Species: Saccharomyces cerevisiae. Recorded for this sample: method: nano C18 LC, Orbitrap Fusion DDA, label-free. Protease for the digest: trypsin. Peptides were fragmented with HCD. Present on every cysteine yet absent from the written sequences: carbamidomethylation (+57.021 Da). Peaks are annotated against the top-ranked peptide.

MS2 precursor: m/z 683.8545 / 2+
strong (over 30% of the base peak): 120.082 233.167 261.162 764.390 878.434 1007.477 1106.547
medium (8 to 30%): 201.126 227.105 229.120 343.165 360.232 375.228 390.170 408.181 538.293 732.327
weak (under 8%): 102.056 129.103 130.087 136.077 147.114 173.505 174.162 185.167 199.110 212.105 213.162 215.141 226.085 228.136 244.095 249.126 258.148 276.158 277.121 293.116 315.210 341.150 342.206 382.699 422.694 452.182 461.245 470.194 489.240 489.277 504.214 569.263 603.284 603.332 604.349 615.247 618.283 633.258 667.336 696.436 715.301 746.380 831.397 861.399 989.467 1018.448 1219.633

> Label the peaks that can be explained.
y1: 147.11
y2: 276.16
y3: 375.23
y4: 538.29
y5: 667.34
y6: 764.39
y6^2: 382.70
y7: 878.43
y8: 1007.48
y9: 1106.55
y10: 1219.63
b2: 261.16
b3: 360.23
b4: 489.28
y1-18: 129.10
y1-17: 130.09
y2-18: 258.15
y6-18: 746.38
y8-18: 989.47
a2: 233.17
internal LV-28: 185.17
internal PE-28: 199.11
internal VE-28: 201.13
internal NP: 212.11
internal LV: 213.16
internal EN-18: 226.09
internal PE: 227.11
internal VE: 229.12
internal EN: 244.10
internal EY: 293.12
internal ENP: 341.15
internal LVE: 342.21
internal VEN: 343.17
internal PEY: 390.17
internal ENPE: 470.19
internal PEYV: 489.24
internal NPEY: 504.21
internal PEYVE: 618.28
E immonium: 102.06
F immonium: 120.08
Y immonium: 136.08

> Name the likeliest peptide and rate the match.
FLVENPEYVEK - 0.99

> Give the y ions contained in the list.
y1, y2, y3, y4, y5, y6, y7, y8, y9 and y10.

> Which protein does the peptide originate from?
Trehalose synthase complex regulatory subunit TSL1 (TSL1, P38427), residues 629 to 639.

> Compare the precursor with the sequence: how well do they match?
Referenced to the computed m/z of 683.8481, the error is +9.4 ppm.